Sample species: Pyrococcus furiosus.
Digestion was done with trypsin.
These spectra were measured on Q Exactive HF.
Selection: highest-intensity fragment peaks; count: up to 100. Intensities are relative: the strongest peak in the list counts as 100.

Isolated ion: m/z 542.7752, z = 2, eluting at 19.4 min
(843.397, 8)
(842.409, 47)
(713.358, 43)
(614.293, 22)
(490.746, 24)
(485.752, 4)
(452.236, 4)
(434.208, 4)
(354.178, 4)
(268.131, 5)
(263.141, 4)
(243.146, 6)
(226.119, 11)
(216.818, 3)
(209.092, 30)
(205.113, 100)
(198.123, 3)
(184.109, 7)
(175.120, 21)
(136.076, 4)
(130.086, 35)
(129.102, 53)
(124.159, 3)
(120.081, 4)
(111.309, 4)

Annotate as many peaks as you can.
- imm. F, 120.081
- imm. Y, 136.076
- y1, 175.120
- b2-NH3, 226.119
- b2, 243.146
- b3-H2O, 354.178
- y3-NH3, 434.208
- y7(2+), 485.752
- y4, 614.293
- y5, 713.358
- y6, 842.409

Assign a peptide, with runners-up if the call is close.
  NKEVYFER - 0.99